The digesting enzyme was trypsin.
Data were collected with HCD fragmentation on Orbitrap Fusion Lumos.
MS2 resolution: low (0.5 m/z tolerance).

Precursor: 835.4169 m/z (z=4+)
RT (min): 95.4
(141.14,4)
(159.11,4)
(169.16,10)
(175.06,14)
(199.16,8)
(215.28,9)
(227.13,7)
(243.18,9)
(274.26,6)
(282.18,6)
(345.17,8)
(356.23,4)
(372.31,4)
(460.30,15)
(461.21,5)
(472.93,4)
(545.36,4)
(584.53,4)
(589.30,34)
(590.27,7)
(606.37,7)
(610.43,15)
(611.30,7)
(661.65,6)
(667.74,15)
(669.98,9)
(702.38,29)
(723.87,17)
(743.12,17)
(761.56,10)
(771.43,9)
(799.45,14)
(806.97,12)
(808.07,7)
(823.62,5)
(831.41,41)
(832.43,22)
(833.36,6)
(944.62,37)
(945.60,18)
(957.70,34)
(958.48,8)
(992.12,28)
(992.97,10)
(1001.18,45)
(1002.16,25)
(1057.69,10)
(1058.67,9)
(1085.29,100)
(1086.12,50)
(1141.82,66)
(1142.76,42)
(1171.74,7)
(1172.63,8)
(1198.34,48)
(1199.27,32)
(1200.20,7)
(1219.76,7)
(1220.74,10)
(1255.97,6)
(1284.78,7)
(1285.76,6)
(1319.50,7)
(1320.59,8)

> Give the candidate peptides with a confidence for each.
  GLQDAGPRRDTMADGAWDSPALLLELEDAVR | confident

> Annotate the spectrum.
b21^2+ at 1085.29; b22^2+ at 1141.82; b23^2+ at 1198.34; b19^2+ at 1001.18; y7 at 831.41; y8 at 944.62; y5 at 589.30; b18^2+ at 957.70; y6 at 702.38; b19-H2O^2+ at 992.12; y7 isotope at 832.43; y8 isotope at 945.60; b21^3+ at 723.87; b14^2+ at 743.12; b19^3+ at 667.74; y4 at 460.30; b23^3+ at 799.45; y1 at 175.06; b16^2+ at 806.97; b22^3+ at 761.56; y9 at 1057.69; b5^2+ at 243.18; y12^2+ at 669.98; b15^2+ at 771.43; y3 at 345.17; y5 isotope at 590.27; y2 at 274.26; b3-NH3 at 282.18; y4 isotope at 461.21; y8^2+ at 472.93; W immonium at 159.11; b11^2+ at 584.53

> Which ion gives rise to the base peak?
mz=1085.29; ion=b21^2+; description=the first 21 residues (GLQDAGPRRDTMADGAWDSPA), charge 2+

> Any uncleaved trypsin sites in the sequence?
Uncut after R8 and R9; total 2.

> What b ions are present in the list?
b5, b11, b14, b15, b16, b18, b19, b21, b22 and b23.